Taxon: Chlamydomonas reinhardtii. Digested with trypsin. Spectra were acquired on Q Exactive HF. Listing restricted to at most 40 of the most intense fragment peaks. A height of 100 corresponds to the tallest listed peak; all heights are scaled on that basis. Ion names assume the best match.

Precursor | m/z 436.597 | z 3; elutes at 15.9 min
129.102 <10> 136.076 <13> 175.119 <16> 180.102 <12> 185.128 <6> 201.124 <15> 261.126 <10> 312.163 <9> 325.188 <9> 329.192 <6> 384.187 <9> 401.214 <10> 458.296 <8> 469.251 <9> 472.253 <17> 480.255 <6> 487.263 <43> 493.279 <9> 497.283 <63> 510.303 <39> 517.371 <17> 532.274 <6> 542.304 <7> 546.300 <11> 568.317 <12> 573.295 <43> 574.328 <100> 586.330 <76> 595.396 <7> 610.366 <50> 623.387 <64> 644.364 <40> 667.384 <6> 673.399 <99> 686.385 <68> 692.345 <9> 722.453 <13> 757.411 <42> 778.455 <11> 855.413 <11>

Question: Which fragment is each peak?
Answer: 586.330 is y6 | 623.387 is b6 | 487.263 is y5 | 510.303 is b5 | 175.119 is y1 | 722.453 is b7 | 568.317 is y6-H2O | 493.279 is b5-NH3 | 469.251 is y5-H2O | 312.163 is y3-NH3 | 325.188 is int(PNI) | 595.396 is a6 | 329.192 is y3 | 667.384 is y7-H2O

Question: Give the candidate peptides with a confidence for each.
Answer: KAVPNIVVGTPGR (99%)

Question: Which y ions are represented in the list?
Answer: y1, y3, y5 and y6.